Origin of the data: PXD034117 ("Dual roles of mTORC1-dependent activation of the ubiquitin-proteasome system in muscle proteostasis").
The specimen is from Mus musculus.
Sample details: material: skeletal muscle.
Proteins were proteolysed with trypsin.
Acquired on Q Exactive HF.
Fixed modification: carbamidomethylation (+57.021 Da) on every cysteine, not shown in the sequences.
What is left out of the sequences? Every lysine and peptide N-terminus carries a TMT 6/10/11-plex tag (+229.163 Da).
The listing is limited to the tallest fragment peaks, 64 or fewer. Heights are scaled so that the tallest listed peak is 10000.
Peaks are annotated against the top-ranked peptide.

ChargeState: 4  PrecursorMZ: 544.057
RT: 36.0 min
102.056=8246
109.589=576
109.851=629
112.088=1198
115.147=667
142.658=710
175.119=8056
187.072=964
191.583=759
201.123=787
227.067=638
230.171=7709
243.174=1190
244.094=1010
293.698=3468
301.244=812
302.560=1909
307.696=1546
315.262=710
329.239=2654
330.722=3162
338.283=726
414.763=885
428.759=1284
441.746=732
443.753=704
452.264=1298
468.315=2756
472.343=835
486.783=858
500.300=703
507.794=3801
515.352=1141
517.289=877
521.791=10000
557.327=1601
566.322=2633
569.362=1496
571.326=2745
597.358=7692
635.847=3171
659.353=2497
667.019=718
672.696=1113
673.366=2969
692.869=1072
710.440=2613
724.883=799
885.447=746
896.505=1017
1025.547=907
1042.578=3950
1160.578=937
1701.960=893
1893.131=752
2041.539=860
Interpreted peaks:
- 175.119: y1
- 330.722: y3++
- 452.264: y5++
- 566.322: y7++
- 659.353: y9++
- 329.239: b1
- 243.174: b2++
- 307.696: b3++
- 428.759: b5++
- 1042.578: b7
- 521.791: b7++
- 571.326: b8++
- 635.847: b9++
- 692.869: b10++
- 515.352: y2-NH3
- 443.753: y5-NH3++
- 468.315: b2-NH3
- 597.358: b3-NH3
- 710.440: b4-NH3
- 896.505: b6-NH3
- 1025.547: b7-NH3
- 301.244: a1
- 187.072: int(EG)
- 244.094: int(EN)
- 102.056: E immonium
- 112.088: R-NH3 immonium
- 230.171: tag ion
Peptide: VRELEGEVENEQKR (99%)
Intensity explained: 71%
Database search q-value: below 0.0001
Observed mass: 2172.199 Da
Order taken from the database: L4-E5, G6-E7, Q12-K13